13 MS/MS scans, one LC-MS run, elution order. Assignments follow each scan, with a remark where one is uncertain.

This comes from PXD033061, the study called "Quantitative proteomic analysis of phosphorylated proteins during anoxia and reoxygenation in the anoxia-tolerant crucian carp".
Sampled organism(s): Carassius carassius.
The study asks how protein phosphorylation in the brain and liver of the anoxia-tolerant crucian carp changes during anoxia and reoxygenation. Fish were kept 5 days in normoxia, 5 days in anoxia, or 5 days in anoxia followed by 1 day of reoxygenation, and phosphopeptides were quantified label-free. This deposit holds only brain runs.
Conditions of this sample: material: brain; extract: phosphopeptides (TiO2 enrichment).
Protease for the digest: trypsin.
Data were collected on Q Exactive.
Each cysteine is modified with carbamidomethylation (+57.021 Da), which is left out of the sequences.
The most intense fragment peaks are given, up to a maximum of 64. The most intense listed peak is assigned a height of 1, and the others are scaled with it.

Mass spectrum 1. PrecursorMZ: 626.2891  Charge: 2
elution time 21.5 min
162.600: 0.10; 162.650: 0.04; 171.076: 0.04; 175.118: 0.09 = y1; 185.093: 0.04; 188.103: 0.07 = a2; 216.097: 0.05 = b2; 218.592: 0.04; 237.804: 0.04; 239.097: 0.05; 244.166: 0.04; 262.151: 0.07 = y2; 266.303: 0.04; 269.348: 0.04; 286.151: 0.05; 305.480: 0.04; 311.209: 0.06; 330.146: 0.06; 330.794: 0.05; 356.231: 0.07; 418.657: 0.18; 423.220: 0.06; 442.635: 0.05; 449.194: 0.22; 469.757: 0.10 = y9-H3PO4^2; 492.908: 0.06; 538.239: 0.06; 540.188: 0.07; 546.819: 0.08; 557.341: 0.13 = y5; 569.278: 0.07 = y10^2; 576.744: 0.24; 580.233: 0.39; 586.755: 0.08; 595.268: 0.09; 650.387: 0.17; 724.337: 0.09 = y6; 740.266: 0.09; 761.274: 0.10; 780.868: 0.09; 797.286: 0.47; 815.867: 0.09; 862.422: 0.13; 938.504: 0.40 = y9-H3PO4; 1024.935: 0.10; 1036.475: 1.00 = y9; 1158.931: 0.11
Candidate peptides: {"NTPSQS(ph)PVVSR": "95%"}
Elemental formula: C48H83N16O21P
Order taken from the database: P3-Q5, P7-V9

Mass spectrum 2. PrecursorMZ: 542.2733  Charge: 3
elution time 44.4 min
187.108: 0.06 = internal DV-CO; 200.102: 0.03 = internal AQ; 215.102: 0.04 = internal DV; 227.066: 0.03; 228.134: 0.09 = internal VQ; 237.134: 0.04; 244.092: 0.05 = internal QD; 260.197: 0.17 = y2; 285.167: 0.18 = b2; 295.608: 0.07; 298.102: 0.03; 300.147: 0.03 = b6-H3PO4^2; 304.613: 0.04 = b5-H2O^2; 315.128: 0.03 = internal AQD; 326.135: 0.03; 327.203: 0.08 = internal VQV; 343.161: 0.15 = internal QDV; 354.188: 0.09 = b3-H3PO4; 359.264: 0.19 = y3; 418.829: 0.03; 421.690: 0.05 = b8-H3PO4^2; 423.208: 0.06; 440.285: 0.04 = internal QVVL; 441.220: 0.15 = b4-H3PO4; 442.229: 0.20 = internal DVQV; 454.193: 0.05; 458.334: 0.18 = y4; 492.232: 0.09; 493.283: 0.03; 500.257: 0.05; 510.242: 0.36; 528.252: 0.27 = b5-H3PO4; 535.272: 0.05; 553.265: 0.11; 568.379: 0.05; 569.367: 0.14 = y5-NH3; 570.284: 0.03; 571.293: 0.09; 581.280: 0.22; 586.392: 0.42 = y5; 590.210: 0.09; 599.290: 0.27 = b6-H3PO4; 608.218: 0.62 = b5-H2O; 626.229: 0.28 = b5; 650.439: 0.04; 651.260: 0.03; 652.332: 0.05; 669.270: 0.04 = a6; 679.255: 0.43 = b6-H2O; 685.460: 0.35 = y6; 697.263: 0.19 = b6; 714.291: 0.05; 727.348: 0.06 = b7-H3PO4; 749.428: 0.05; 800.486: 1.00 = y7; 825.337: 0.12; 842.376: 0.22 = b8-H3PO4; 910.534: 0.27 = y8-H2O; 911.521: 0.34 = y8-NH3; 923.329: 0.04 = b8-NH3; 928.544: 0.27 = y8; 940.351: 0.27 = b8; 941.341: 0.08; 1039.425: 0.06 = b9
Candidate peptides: {"RQS(ph)SSAQDVQVVLK": "90%", "RQSS(ph)SAQDVQVVLK": "10%"}
Elemental formula: C64H114N21O26P
From protein: NSFL1 cofactor p47 (nsfl1c, A0A6P6MNB7)
Location: 173-186
Order taken from the database: R1-Q2, S3-S5, L13-K14

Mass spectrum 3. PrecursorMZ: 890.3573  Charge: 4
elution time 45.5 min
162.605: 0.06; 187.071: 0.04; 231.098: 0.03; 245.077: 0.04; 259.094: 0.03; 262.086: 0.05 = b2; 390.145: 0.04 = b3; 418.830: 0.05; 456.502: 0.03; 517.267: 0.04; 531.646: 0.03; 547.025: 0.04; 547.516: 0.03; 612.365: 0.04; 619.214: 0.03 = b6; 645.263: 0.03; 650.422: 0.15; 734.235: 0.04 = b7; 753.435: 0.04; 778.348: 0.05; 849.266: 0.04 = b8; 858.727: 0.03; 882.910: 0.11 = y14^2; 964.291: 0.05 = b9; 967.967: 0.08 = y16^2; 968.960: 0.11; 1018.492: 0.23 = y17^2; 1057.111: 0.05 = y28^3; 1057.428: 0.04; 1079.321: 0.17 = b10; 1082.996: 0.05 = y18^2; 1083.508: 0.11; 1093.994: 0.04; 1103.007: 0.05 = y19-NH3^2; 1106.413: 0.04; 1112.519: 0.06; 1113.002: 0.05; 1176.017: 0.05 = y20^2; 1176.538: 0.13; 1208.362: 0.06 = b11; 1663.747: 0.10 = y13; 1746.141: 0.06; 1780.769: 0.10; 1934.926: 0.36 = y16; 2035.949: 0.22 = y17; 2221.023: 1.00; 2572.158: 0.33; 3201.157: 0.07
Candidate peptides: {"NM(ox)QGGDDDDDEEGETGLTEEEKEEEEKEVEK": "90%"}
Elemental formula: C139H216N36O71S
From protein: Synaptotagmin (LOC113050156, A0A6P6K9U6)
Location: 120-150
Order taken from the database: N1-M2, G4-D6, E12-G13, G16-L17, E19-K31

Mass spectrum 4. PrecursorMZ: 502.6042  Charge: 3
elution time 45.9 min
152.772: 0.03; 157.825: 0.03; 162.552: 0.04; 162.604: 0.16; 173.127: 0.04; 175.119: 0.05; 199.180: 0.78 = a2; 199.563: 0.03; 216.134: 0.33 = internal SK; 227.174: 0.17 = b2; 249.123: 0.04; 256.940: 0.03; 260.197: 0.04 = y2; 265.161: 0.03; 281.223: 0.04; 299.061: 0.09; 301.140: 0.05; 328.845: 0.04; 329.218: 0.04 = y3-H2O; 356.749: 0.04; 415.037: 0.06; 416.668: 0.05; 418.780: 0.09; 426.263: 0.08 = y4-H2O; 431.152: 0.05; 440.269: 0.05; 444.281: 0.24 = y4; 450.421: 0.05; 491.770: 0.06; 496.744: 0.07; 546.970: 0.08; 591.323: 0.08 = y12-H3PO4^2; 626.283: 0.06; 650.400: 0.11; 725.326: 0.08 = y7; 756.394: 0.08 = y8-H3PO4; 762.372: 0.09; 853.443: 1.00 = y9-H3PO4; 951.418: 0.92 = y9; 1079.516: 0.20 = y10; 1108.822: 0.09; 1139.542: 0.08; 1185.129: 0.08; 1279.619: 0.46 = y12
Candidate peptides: {"IIISKPEGGS(ph)PSIK": "98%"}
Elemental formula: C64H113N16O23P
From protein: Mediator of RNA polymerase II transcription subunit 1 (med1, A0A6P6MNU7)
Location: 1556-1569
Order taken from the database: I3-S4, P6-E7, G8-S10, P11-S12, I13-K14

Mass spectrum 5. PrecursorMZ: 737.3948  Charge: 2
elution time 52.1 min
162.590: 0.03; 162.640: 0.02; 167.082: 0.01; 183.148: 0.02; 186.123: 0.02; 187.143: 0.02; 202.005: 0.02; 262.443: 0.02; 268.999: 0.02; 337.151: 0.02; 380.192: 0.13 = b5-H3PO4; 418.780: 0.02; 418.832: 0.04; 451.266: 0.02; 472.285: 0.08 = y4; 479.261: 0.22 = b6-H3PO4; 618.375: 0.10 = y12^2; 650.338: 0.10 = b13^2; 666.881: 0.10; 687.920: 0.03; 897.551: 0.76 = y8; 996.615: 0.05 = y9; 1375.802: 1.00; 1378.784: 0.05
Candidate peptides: {"AS(ph)PAAVPTKVPLSR": "90%"}
Elemental formula: C62H109N18O21P
From protein: Kinectin-like isoform X1 (LOC113117091, A0A6P6R7Z4)
Location: 136-149
Order taken from the database: A1-S2, P3-A5, P7-V10, P11-S13

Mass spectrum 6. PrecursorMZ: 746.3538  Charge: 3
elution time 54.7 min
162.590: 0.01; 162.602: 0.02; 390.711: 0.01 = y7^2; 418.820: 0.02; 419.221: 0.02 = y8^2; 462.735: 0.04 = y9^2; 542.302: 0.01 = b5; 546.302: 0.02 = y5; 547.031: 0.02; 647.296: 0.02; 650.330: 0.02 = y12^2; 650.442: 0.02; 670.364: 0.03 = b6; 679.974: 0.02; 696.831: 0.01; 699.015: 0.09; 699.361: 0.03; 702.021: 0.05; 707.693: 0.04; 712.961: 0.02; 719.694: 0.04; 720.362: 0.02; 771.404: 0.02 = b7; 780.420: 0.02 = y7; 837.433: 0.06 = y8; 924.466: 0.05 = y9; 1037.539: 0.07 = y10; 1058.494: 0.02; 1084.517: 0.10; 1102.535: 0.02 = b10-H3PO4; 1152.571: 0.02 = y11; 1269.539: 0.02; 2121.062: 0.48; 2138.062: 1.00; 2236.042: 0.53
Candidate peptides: {"RAVSQQTS(ph)FDLSGPHNLSGR": "80%", "RAVSQQT(ph)SFDLSGPHNLSGR": "5%"}
From protein: TP53-binding protein 1 (LOC113106272, A0A6P6PSL3)
Location: 1040-1059

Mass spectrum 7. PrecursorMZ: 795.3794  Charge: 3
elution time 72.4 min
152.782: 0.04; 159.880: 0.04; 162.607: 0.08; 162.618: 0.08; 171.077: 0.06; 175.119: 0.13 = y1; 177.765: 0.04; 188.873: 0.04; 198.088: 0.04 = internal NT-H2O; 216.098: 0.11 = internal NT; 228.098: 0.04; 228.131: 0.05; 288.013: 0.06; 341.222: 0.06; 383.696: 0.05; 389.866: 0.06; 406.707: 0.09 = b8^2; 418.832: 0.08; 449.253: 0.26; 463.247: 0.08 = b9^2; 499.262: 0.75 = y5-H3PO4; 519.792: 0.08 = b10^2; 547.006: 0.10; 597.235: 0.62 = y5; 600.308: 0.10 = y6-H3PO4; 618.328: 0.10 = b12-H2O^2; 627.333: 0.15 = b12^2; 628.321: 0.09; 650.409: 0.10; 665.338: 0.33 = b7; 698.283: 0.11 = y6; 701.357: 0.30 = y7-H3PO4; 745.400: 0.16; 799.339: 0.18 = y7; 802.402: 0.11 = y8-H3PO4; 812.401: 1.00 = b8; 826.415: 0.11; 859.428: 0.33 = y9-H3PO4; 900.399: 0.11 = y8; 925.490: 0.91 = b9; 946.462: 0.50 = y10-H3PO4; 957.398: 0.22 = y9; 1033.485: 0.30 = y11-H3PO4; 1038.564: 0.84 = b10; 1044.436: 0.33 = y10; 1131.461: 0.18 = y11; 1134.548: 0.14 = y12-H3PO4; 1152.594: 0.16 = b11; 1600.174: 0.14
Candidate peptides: {"VAAHTANFLLNTSSGTTTPASS(ph)R": "55%", "VAAHTANFLLNTSSGTTTPAS(ph)SR": "45%"}
From protein: ATP-citrate synthase (aclya, A0A6P6JZA2)
Location: 430-452

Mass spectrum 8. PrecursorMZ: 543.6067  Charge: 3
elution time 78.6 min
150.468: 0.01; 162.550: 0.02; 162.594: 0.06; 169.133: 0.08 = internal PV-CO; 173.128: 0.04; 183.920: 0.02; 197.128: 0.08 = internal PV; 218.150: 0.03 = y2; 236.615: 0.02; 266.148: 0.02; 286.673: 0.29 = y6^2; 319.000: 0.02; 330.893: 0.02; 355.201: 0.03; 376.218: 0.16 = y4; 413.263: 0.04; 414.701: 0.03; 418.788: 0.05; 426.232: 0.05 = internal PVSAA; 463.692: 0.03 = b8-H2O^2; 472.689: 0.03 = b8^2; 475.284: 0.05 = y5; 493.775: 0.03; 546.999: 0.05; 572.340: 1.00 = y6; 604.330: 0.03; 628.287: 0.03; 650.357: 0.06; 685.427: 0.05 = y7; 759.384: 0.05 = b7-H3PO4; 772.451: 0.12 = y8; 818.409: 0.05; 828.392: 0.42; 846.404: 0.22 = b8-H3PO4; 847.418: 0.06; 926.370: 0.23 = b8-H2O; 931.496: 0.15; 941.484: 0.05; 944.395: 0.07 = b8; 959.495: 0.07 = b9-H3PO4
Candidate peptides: {"FGSRES(ph)LSIPVSAAK": "65%", "FGS(ph)RESLSIPVSAAK": "25%"}

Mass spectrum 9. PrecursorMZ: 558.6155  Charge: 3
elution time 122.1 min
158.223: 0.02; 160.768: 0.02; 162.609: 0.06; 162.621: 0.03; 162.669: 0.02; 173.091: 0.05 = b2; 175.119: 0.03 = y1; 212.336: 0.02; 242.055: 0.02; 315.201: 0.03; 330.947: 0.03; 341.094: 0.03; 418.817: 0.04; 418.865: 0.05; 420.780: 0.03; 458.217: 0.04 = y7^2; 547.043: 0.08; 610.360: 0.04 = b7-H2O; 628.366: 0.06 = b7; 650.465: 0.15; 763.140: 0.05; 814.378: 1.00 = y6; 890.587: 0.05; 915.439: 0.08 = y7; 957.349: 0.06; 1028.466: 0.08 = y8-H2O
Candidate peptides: {"TAATGLLMTPY(ph)VVTR": "80%", "TAATGLLMTPYVVT(ph)R": "10%"}

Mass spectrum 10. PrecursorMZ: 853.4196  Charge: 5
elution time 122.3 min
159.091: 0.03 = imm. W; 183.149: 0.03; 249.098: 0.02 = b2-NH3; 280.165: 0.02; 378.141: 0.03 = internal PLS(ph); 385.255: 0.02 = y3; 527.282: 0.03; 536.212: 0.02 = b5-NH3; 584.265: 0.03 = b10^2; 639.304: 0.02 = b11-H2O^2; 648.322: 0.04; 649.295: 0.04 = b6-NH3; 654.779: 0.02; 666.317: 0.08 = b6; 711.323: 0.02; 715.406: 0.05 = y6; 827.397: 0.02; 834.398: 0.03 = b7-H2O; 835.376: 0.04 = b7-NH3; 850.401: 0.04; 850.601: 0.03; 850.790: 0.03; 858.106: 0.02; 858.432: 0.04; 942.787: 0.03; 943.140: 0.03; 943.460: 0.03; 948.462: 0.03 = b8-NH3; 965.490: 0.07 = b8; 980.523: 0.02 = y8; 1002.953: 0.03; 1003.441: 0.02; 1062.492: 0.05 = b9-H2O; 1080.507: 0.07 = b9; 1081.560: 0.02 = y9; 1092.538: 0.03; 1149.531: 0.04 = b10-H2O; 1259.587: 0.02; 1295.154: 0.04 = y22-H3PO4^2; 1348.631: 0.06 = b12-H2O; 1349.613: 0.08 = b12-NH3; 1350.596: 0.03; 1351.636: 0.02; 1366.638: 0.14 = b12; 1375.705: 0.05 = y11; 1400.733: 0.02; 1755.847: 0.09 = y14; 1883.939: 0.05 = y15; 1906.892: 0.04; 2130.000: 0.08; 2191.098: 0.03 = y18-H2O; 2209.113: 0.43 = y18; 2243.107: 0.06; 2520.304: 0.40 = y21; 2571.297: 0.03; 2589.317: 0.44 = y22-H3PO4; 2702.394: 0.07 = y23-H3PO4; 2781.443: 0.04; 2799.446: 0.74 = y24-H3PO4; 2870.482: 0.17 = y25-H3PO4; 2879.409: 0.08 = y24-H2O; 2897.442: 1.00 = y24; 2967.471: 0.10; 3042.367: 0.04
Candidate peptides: {"QHGTELWLDSQAPLS(ph)PTLPLDKHQDFFTQHTQTPLR": "85%"}
Elemental formula: C188H285N52O60P
From protein: ADP-ribosylation factor GTPase-activating protein 3 (arfgap3, A0A6P6K177)
Location: 127-162
Order taken from the database: Q1-L6, W7-L8, Q11-A12, P13-S15, P16-L18, P19-D21, H23-D25, Q29-H30, T31-T33, P34-R36

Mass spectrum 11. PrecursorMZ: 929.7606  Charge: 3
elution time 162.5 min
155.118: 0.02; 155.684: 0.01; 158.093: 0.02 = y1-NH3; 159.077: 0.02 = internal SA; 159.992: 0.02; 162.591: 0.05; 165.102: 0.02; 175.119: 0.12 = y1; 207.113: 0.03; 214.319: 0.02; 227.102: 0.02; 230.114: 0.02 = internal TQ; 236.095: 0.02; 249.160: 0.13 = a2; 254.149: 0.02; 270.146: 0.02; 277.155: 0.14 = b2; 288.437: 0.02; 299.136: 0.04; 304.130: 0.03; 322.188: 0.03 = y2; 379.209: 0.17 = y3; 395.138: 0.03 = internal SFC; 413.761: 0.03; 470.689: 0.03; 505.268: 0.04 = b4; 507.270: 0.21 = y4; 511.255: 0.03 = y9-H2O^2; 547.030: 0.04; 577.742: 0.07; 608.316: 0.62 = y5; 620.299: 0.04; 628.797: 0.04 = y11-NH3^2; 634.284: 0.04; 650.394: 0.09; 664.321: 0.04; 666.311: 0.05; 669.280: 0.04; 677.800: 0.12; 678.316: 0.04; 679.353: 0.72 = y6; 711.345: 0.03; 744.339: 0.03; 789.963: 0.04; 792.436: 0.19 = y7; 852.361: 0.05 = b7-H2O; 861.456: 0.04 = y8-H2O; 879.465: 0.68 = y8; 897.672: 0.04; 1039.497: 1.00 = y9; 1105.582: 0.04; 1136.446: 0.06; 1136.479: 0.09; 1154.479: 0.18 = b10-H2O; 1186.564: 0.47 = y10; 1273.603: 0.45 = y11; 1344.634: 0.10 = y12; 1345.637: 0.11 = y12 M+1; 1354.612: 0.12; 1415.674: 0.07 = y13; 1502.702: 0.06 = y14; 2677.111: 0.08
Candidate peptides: {"IYIDS(ph)PTNTSISAASFCSLATQGFR": "90%", "IYIDSPT(ph)NTSISAASFCSLATQGFR": "5%"}
Elemental formula: C118H184N31O43PS
From protein: Sphingomyelin phosphodiesterase 3 (LOC113100272, A0A6P6PJH1)
Location: 174-198
Order taken from the database: I1-Y2, I3-D4, S5-I11

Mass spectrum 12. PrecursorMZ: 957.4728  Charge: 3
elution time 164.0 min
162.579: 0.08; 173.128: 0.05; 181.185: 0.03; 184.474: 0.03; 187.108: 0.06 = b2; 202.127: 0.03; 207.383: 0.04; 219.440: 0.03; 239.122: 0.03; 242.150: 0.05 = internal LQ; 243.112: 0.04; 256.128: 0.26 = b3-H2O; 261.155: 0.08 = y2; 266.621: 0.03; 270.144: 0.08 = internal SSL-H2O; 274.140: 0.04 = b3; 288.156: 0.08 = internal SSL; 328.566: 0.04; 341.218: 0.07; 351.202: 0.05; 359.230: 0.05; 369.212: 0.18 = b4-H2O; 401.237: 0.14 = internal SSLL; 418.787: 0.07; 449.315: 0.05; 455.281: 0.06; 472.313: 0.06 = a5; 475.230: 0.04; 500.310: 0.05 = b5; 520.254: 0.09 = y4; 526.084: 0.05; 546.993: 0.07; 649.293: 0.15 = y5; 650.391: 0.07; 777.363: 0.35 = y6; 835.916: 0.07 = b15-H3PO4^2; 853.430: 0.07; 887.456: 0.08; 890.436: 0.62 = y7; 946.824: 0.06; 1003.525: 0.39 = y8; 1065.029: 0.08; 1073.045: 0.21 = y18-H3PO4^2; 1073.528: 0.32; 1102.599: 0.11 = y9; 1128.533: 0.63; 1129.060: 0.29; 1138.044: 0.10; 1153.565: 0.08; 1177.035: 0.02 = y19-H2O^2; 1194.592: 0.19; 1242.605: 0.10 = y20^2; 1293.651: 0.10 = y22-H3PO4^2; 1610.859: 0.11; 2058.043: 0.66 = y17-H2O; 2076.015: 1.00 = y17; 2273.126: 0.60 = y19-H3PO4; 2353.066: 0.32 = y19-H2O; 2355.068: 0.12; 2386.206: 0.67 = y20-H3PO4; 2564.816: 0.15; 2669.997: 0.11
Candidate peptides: {"VSSLLQS(ph)PSFREELDVLIQEQMNK": "80%", "VSSLLQSPS(ph)FREELDVLIQEQMNK": "15%"}
From protein: Beta-adducin-like (LOC113048732, A0A6P6K2D1)
Location: 40-63

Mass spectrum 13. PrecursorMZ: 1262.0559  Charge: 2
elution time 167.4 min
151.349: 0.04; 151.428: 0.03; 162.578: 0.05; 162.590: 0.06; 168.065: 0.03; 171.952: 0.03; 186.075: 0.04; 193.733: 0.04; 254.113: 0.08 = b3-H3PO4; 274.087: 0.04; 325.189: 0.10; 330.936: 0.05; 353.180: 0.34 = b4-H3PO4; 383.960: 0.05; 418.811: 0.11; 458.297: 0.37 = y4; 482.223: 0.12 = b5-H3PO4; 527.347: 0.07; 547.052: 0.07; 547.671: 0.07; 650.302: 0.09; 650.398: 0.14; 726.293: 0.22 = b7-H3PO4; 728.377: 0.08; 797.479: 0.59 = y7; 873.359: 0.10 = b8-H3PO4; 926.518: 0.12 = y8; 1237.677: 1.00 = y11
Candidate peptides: {"(ac)-AAS(ph)VEDEFEDAPDVEPLEPTLK": "90%"}
Elemental formula: C107H164N23O45P
From protein: ATPase asna1-like (LOC113101076, A0A6P6PKT1)
Location: 2-23
Order taken from the database: A1-A11, P12-V14, P16-E18, P19-K22